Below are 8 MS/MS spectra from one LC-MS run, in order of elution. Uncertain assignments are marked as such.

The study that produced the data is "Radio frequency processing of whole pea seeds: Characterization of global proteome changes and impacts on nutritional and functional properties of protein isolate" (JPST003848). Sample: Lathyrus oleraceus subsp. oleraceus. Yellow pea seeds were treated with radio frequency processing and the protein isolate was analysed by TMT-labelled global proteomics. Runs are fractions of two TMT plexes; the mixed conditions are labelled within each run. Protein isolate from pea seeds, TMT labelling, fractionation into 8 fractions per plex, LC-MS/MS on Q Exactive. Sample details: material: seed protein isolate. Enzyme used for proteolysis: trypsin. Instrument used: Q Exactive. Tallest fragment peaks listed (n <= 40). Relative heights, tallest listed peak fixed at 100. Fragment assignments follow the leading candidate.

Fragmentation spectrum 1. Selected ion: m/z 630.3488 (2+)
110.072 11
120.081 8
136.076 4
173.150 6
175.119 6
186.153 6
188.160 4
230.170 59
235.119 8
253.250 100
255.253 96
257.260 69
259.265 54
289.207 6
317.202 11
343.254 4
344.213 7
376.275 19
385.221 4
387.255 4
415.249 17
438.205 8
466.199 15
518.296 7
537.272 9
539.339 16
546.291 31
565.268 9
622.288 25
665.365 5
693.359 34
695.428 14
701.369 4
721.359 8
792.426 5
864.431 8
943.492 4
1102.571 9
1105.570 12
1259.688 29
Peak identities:
ion	m/z
y1 +K[+229.1629]	376.275
y2 +Y	539.339
y4 +GV	695.428
y6 +C[+45.9877]V	943.492
b1 +[+229.1629]-S	317.202
b2 +C[+45.9877]	466.199
b3 +V	565.268
b4 +G	622.288
b5 +V	721.359
a1	289.207
a2	438.205
a3	537.272
a5	693.359
prec	1259.688
Y immonium	136.076
whole tag	230.170
Likeliest peptide: [+229.1629]-SC[+45.9877]VGVYK[+229.1629]
Estimated confidence: probable
Measured neutral mass: 1258.683 Da

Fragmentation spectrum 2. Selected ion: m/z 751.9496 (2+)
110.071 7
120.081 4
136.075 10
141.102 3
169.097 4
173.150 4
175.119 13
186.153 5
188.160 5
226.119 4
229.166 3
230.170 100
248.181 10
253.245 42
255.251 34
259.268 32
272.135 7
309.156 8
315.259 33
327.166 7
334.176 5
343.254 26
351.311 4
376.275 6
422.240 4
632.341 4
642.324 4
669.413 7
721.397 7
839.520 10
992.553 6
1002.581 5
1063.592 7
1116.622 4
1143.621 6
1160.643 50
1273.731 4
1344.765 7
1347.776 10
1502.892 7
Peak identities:
ion	m/z
y1 +R	175.119
y6	721.397
y9 +GTI	992.553
y10 +A	1063.592
y11 +P	1160.643
b1 +(+229.16)-L	343.254
b5	669.413
b7 +IG	839.520
b8 +Y	1002.581
y2-NH3	272.135
y11-NH3	1143.621
a1	315.259
prec	1502.892
internal-PAG	226.119
internal-PAGT	327.166
internal-IGY	334.176
Y immonium	136.075
whole tag	230.170
Likeliest peptide: (+229.16)-LPAGTIGYLVNR
Estimated confidence: likely
Measured neutral mass: 1501.885 Da

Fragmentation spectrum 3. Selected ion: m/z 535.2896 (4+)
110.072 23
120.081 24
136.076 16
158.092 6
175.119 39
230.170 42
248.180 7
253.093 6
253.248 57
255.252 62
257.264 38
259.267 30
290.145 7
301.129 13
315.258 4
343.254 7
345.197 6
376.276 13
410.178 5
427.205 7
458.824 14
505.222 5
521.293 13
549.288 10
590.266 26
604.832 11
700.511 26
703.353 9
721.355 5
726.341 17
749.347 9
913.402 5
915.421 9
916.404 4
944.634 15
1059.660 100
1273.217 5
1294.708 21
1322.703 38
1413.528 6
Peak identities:
ion	m/z
y1 +R	175.119
y2 +D	290.145
y3 +H	427.205
y4 +Y	590.266
y5 +L	703.353
b1 +[+229.1629]-L	343.254
b2 +K[+229.1629]	700.511
b4 +PF	944.634
b5 +N[+0.9840]	1059.660
b6^2+ +C[+45.9877]	604.832
b7 +N	1322.703
y1-NH3	158.092
y3-NH3	410.178
a1	315.258
a7	1294.708
internal-HD	253.093
internal-YH	301.129
H immonium	110.072
F immonium	120.081
Y immonium	136.076
whole tag	230.170
Likeliest peptide: [+229.1629]-LK[+229.1629]PFN[+0.9840]C[+45.9877]NLLYHDR
Estimated confidence: probable
Measured neutral mass: 2137.129 Da

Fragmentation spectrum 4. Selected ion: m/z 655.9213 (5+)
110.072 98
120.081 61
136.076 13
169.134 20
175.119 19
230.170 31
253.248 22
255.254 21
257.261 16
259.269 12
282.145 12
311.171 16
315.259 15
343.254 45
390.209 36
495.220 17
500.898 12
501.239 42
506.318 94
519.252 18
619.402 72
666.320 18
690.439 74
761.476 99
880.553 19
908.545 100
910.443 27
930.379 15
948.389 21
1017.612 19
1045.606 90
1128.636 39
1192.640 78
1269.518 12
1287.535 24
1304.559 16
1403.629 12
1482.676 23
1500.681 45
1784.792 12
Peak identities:
ion	m/z
y1 +R	175.119
y4 +SAG	390.209
y5 +E	519.252
y6 +F	666.320
y8 +PF	910.443
y11 +NLE(+37.95)	1304.559
y12 +V	1403.629
y13 +P	1500.681
b1 +(+229.16)-L	343.254
b2 +Y	506.318
b3 +I	619.402
b4 +A	690.439
b5 +A	761.476
b6 +F	908.545
b7 +H	1045.606
b8 +M(+15.99)	1192.640
y5-H2O	501.239
y11-NH3	1287.535
y13-H2O	1482.676
y17-H2O	1784.792
b8-CH4SO	1128.636
a1	315.259
a6	880.553
a7	1017.612
internal-PPS	282.145
internal-PVN	311.171
H immonium	110.072
F immonium	120.081
Y immonium	136.076
whole tag	230.170
Likeliest peptide: (+229.16)-LYIAAFHM(+15.99)PPSSGSAPVNLEPFFESAGR with a calcium ion in place of two protons (+37.947 Da) (unlocalised)
Estimated confidence: probable
Measured neutral mass: 3274.570 Da

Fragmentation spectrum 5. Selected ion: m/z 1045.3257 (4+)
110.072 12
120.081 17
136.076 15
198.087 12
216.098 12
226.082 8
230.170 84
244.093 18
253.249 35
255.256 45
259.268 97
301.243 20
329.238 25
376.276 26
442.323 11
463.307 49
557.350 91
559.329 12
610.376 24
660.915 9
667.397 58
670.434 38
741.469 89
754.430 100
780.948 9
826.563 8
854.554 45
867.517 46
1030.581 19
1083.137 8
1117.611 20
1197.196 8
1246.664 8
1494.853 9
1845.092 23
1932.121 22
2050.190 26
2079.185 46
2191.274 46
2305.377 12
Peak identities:
ion	m/z
y1 +K(+229.16)	376.276
y2 +S	463.307
y3 +F	610.376
y4 +G	667.397
y5 +S	754.430
y6 +L	867.517
y7 +Y	1030.581
y8 +S	1117.611
b1 +(+229.16)-V	329.238
b2 +L	442.323
b3 +D	557.350
b4 +L	670.434
b5 +A	741.469
b6 +I	854.554
b10^2+	660.915
b18	2191.274
a1	301.243
a6	826.563
internal-QS-H2O	198.087
internal-QS	216.098
F immonium	120.081
Y immonium	136.076
whole tag	230.170
Likeliest peptide: (+229.16)-VLDLAIPVNRPGQLQSFLLSGNQNQQSYLSGFSK(+229.16) via the M+1 peak
Estimated confidence: unlikely
Close rivals: (+229.16)-VLDLAIPVNRPGQLQ(+0.98)SFLLSGNQNQQSYLSGFSK(+229.16) (unlikely); (+229.16)-VLDLAIPVNRPGQ(+0.98)LQSFLLSGNQNQQSYLSGFSK(+229.16) (unlikely); (+229.16)-VLDLAIPVNRPGQLQSFLLSGNQNQQ(+0.98)SYLSGFSK(+229.16) (unlikely)
Measured neutral mass: 4177.274 Da (M+1 peak)

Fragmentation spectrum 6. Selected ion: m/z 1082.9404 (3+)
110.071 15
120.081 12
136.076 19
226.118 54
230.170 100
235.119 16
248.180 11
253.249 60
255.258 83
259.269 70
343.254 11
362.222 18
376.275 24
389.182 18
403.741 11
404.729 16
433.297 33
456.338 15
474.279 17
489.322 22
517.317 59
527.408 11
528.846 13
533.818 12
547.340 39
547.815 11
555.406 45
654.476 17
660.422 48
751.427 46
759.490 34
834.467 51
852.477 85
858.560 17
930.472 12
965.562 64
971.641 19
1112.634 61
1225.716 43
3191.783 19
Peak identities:
ion	m/z
y1 +K(+229.16)	376.275
y2 +G	433.297
y3 +N	547.340
y4 +L	660.422
y5 +V	759.490
y6 +V	858.560
y7 +L	971.641
b2 +(+229.16)-SK(+72.02)	517.317
b4 +PH	751.427
b5 +T	852.477
b6 +L	965.562
b7 +F	1112.634
b8 +L	1225.716
b5-H2O	834.467
b6-H2O^2+	474.279
b7-H2O^2+	547.815
a2	489.322
internal-PQ	226.118
internal-PH	235.119
internal-PQY	389.182
H immonium	110.071
F immonium	120.081
Y immonium	136.076
whole tag	230.170
Likeliest peptide: (+229.16)-SK(+72.02)PHTLFLPQYTDADFILVVLNGK(+229.16)
Estimated confidence: likely
Measured neutral mass: 3245.799 Da

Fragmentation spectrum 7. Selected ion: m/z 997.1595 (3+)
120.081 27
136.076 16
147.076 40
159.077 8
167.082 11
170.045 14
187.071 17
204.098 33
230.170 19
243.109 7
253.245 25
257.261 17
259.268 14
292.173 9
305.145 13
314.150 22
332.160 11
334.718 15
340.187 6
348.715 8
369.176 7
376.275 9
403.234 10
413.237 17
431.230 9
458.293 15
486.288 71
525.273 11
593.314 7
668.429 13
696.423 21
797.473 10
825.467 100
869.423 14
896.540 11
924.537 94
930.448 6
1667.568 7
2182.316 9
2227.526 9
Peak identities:
ion	m/z
y1 +Q	147.076
y2 +G	204.098
y3 +T	305.145
b3 +[+229.1629]-AGQ	486.288
b5 +PI	696.423
b6 +E	825.467
b7 +V	924.537
y2-NH3	187.071
a3	458.293
a5	668.429
a6	797.473
a7	896.540
internal-AS	159.077
internal-NQ	243.109
internal-PSF-H2O	314.150
internal-PSF	332.160
internal-PIE	340.187
internal-IEVA	413.237
internal-PSFV	431.230
F immonium	120.081
Y immonium	136.076
whole tag	230.170
Likeliest peptide: [+229.1629]-AGQPIEVAPSFVFLASNQC[+45.9877]SSYITGQ
Estimated confidence: probable
Measured neutral mass: 2988.457 Da

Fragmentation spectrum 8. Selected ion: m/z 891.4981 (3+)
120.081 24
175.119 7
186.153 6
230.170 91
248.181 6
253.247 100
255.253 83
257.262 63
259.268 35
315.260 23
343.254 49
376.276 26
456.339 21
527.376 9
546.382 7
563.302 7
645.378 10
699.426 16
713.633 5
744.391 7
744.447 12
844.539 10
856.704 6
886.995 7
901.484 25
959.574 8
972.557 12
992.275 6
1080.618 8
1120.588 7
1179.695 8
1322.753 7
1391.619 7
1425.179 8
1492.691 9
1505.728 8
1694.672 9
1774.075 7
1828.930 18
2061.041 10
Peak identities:
ion	m/z
y1 +K(+229.16)	376.276
y3 +AV	546.382
y6 +AVQ	844.539
y8 +VD(+21.98)	1080.618
y9 +V	1179.695
b1 +(+229.16)-L	343.254
b2 +I	456.339
b3 +A	527.376
b5 +GD	699.426
b7 +SD	901.484
b15	1828.930
a1	315.260
F immonium	120.081
whole tag	230.170
Likeliest peptide: (+229.16)-LIAGDSDFFANLVVDAVQAVK(+229.16) and a sodium ion in place of a proton (+21.982 Da), position not fixed by the fragments
Estimated confidence: probable
Measured neutral mass: 2671.472 Da